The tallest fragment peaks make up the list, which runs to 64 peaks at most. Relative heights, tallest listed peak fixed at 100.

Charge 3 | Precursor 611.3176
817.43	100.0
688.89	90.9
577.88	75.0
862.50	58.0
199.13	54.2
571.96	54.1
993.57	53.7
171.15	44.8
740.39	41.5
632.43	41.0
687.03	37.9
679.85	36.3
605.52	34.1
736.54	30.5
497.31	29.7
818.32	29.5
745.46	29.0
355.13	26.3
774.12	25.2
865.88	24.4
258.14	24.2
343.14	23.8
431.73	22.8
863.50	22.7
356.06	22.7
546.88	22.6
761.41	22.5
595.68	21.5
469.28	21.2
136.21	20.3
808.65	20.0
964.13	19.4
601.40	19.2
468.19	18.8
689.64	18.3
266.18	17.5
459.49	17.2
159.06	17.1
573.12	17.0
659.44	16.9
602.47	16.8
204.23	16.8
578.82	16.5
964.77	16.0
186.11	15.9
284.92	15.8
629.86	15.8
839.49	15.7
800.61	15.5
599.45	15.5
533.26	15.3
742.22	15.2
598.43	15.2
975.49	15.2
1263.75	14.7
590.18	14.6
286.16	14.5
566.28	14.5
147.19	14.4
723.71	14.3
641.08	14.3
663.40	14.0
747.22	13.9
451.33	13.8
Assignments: {"817.43": "y15(2+)", "688.89": "y12(2+)", "577.88": "y16(3+)", "862.50": "y7", "199.13": "b2", "993.57": "y8", "171.15": "a2", "740.39": "b8", "632.43": "y11(2+)", "679.85": "y12-H2O(2+)", "605.52": "precursor-H2O(3+)", "736.54": "y13-H2O(2+)", "497.31": "y8(2+) or y13(3+)", "745.46": "y13(2+)", "774.12": "y14(2+)", "865.88": "y16(2+)", "258.14": "a3", "343.14": "b4", "431.73": "y7(2+)", "863.50": "y7 M+1", "546.88": "y9(2+)", "761.41": "y6", "469.28": "y4", "136.21": "imm. Y", "204.23": "y2", "186.11": "y2-H2O", "839.49": "b9", "598.43": "y5", "975.49": "y8-H2O", "1263.75": "y11", "147.19": "y1", "451.33": "y4-H2O"}
Proposed peptides:
#1 TPSGIIGNVMTYEHKGK (very high)
Modifications: none; Calculated mass: 1830.9298 Da; Precursor mass error: +0.6 ppm; Neutral mass: 1830.931 Da

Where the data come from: This sample is of Methylorubrum extorquens PA1 origin. Sample details: strain: PA1; material: bacterial cells; setting: in planta (Arabidopsis thaliana phyllosphere). The protease used was trypsin. Mass spectrometer Orbitrap Fusion, fragmentation HCD. Fragment masses are of low resolution, good to about 0.5 m/z.